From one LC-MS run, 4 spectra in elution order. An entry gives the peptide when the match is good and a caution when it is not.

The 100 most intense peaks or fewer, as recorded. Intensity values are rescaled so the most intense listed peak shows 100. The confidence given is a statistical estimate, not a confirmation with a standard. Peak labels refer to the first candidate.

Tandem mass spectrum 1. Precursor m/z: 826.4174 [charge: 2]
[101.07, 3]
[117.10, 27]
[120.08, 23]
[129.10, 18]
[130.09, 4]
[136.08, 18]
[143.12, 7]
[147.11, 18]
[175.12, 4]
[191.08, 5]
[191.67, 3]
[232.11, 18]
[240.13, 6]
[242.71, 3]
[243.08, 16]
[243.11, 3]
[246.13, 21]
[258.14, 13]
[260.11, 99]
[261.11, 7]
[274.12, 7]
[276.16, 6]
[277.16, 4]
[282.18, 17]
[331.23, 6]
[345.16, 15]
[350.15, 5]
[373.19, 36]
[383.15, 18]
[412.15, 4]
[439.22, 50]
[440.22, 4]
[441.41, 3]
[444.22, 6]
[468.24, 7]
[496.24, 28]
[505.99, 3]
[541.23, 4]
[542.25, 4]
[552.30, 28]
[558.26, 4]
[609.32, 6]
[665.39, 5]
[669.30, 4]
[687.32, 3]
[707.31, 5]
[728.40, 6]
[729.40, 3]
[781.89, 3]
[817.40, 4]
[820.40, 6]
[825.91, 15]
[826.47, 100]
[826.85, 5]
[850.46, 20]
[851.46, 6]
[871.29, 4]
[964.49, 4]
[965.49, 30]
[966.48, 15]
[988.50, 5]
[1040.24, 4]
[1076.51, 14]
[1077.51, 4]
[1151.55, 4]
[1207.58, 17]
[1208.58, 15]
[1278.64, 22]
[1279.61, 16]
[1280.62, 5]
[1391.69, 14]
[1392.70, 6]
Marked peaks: y1 at 147.11, y2 at 276.16, y3 at 439.22, y4 at 552.30, y5 at 665.39, y7 at 850.46, y8 at 965.49, y10 at 1207.58, y11 at 1278.64, b2 at 260.11, b3 at 373.19, b4 at 444.22, b5 at 558.26, y1-H2O at 129.10, y1-NH3 at 130.09, y2-H2O at 258.14, y9-NH3 at 1076.51, b5-NH3 at 541.23, b6-NH3 at 669.30, a2 at 232.11, prec-NH3 2+ at 817.40, prec 2+ at 825.91, int NQ at 243.11, int C(+57.02)I-CO at 246.13, int C(+57.02)I at 274.12, int C(+57.02)IA at 345.16, imm. Q at 101.07, imm. Y at 136.08, b2 M+1 at 261.11, y3 M+1 at 440.22, y7 M+1 at 851.46, y9-NH3 M+1 at 1077.51, y10 M+1 at 1208.58
Sequence: VC(+57.02)IANQN(+0.98)GQIIYEK isolated at M+1 (90%)
PTMs: carbamidomethylation on C2 and deamidation on N7
Intensity explained: 57%

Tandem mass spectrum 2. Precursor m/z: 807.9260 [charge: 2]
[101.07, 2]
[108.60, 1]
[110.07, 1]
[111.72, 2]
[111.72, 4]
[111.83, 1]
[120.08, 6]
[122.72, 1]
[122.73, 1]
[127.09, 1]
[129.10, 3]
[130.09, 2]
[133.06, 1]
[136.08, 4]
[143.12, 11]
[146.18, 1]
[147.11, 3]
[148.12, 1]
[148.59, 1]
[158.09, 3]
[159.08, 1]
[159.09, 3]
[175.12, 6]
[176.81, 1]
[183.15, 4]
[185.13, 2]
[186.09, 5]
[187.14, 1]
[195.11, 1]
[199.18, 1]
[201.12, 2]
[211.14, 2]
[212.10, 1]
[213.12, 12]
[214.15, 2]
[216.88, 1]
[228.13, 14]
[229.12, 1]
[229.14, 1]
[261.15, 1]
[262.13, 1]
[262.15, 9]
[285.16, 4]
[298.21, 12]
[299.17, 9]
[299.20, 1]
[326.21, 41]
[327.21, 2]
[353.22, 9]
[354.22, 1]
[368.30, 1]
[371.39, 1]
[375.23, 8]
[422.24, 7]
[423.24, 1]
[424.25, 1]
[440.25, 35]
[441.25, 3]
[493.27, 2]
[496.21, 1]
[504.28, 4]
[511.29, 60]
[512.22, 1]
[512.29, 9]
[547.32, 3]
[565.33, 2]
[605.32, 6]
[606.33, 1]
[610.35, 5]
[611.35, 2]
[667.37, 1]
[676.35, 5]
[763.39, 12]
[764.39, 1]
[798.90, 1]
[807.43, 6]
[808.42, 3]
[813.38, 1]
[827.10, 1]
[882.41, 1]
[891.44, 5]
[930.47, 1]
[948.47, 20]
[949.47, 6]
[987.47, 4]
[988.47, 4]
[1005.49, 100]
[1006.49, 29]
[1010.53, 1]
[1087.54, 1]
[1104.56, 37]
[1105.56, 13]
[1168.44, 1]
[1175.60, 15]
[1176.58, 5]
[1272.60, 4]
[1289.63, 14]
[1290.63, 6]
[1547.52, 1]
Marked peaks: y1 at 175.12, y2 at 262.15, y3 at 375.23, y4 at 504.28, y5 at 605.32, y6 at 676.35, y7 at 763.39, y9 at 948.47, y10 at 1005.49, y11 at 1104.56, y12 at 1175.60, y13 at 1289.63, b2 at 213.12, b3 at 326.21, b4 at 440.25, b5 at 511.29, b6 at 610.35, b7 at 667.37, b11 at 1010.53, y1-NH3 at 158.09, y9-H2O at 930.47, y10-H2O at 987.47, y10-NH3 at 988.47, y11-NH3 at 1087.54, b2-H2O at 195.11, b4-H2O at 422.24, b5-H2O at 493.27, a2 at 185.13, a3 at 298.21, int SA at 159.08, int NA at 186.09, int LS at 201.12, int LN at 228.13, int NAV at 285.16, int ALN at 299.17, imm. Q at 101.07, int LN M+1 at 229.14, b3 M+1 at 327.21, b4 M+1 at 441.25, b5 M+1 at 512.29, y5 M+1 at 606.33, b6 M+1 at 611.35, y7 M+1 at 764.39, y9 M+1 at 949.47, y10 M+1 at 1006.49, y11 M+1 at 1105.56, y13 M+1 at 1290.63
Sequence: (+27.99)-LALNAVGGQSATELSR (90%)
PTMs: formylation on the N-terminus
Intensity explained: 82%

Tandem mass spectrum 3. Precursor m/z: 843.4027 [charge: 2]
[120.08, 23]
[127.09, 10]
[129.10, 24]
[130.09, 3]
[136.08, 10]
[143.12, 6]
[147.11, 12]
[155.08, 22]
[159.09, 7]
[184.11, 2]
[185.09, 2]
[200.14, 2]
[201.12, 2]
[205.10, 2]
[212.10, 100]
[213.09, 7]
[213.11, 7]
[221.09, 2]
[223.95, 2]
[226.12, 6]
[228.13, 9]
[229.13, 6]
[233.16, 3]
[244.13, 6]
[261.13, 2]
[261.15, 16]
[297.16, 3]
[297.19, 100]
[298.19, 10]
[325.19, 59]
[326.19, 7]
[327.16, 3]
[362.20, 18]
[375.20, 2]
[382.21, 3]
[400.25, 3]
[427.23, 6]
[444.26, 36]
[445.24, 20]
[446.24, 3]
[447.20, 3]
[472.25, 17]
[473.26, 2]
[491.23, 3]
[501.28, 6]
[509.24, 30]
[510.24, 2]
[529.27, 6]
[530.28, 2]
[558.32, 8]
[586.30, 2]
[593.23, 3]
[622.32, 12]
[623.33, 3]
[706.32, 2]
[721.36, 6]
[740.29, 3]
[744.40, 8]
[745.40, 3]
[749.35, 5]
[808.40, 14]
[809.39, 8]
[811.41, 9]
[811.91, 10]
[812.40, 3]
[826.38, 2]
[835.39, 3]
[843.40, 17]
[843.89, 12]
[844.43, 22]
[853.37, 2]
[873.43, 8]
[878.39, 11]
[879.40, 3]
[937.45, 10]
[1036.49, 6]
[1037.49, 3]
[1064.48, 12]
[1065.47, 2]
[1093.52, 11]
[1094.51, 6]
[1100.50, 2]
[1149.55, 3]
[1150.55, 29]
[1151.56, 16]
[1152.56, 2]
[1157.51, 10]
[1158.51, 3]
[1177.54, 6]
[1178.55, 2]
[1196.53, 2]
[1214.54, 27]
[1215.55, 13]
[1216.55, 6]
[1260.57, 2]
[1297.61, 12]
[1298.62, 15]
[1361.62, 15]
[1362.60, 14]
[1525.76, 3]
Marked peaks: y1 at 147.11, y2 at 261.15, y3 at 362.20, y4 at 509.24, y5 at 622.32, y6 at 808.40, y7 at 937.45, y8 at 1100.50, y9 at 1157.51, y10 at 1214.54, y11 at 1361.62, b2 at 155.08, b3 at 212.10, b4 at 325.19, b5 at 472.25, b6 at 529.27, b7 at 586.30, b8 at 749.35, b9 at 878.39, b10 at 1064.48, y1-H2O at 129.10, y1-NH3 at 130.09, y2-NH3 at 244.13, y4-CH4SO at 445.24, y4-H2O at 491.23, y5-CH4SO at 558.32, y6-CH4SO at 744.40, y9-CH4SO at 1093.52, y10-CH4SO at 1150.55, y10-H2O at 1196.53, y11-CH4SO at 1297.61, a2 at 127.09, a3 at 184.11, a4 at 297.19, a5 at 444.26, a6 at 501.28, a8 at 721.36, prec 2+ at 843.40, int FG at 205.10, int GGL at 228.13, int GGLF at 375.20, int WIM(+15.99) at 447.20, imm. F at 120.08, imm. Y at 136.08, imm. W at 159.09, b3 M+1 at 213.11, a4 M+1 at 298.19, b4 M+1 at 326.19, y4-CH4SO M+1 at 446.24, b5 M+1 at 473.26, y4 M+1 at 510.24, b6 M+1 at 530.28, y5 M+1 at 623.33, y6-CH4SO M+1 at 745.40, prec 2+ M+1 at 843.89, b9 M+1 at 879.40, y10-CH4SO M+1 at 1151.56, y10-CH4SO M+2 at 1152.56, y10 M+1 at 1215.55, y10 M+2 at 1216.55, y11-CH4SO M+1 at 1298.62
Sequence: PGGLFGGYEWIM(+15.99)TNK (99%)
PTMs: oxidation on M12
Intensity explained: 82%

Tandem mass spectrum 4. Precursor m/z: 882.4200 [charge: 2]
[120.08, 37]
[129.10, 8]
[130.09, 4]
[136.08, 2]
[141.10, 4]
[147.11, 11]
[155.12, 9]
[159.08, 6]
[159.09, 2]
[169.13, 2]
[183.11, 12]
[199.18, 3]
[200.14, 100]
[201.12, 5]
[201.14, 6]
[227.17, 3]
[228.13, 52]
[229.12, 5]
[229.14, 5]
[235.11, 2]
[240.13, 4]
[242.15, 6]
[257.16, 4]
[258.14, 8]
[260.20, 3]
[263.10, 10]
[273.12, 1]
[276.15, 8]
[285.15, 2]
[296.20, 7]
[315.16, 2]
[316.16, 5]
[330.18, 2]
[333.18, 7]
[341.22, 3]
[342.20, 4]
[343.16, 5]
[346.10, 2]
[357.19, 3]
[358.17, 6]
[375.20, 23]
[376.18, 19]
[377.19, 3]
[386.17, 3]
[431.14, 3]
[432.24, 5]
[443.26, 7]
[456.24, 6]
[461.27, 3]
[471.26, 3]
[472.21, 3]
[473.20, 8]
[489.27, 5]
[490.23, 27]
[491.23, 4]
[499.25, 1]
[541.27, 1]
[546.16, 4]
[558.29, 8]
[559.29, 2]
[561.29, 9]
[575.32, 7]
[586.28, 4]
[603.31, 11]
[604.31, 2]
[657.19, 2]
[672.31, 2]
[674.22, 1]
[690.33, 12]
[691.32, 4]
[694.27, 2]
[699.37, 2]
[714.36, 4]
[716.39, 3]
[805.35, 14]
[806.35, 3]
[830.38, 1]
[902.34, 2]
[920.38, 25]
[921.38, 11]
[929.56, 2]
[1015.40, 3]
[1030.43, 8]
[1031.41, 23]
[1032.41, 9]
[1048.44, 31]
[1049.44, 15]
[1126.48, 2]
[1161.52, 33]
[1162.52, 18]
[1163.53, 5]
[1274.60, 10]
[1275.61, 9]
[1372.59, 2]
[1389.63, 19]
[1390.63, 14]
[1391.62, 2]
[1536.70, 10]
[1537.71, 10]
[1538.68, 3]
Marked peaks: y1 at 147.11, y2 at 333.18, y3 at 432.24, y4 at 561.29, y5 at 690.33, y6 at 805.35, y7 at 920.38, y8 at 1048.44, y9 at 1161.52, y10 at 1274.60, y11 at 1389.63, y12 at 1536.70, b2 at 228.13, b3 at 375.20, b4 at 490.23, b5 at 603.31, b6 at 716.39, y1-H2O at 129.10, y1-NH3 at 130.09, y2-H2O at 315.16, y5-H2O at 672.31, y8-H2O at 1030.43, y8-NH3 at 1031.41, y11-NH3 at 1372.59, b3-NH3 at 358.17, b4-NH3 at 473.20, b5-NH3 at 586.28, b6-NH3 at 699.37, a2 at 200.14, a5 at 575.32, int LL-CO at 199.18, int DL-CO at 201.12, int LL at 227.17, int DL at 229.12, int FD-CO at 235.11, int LQ at 242.15, int FD at 263.10, int DLL at 342.20, int LFD at 376.18, int LFDL at 489.27, imm. F at 120.08, a2 M+1 at 201.14, b2 M+1 at 229.14, int LFD M+1 at 377.19, b4 M+1 at 491.23, b5 M+1 at 604.31, y7 M+1 at 921.38, y8-NH3 M+1 at 1032.41, y8 M+1 at 1049.44, y9 M+1 at 1162.52, y9 M+2 at 1163.53, y10 M+1 at 1275.61, y11 M+1 at 1390.63, y11 M+2 at 1391.62, y12 M+1 at 1537.71
Sequence: NLFDLLQDDEEVE(+57.02)K (70%) / another sequence or form (30%)

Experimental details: Species listed for the study: Dictyostelium discoideum and Salmonella enterica subsp. enterica serovar Typhimurium str. 14028S. The sample: fraction: gel slice 7. The enzyme used for digestion was trypsin. For these measurements the instrument was Q Exactive and fragmentation was done by HCD.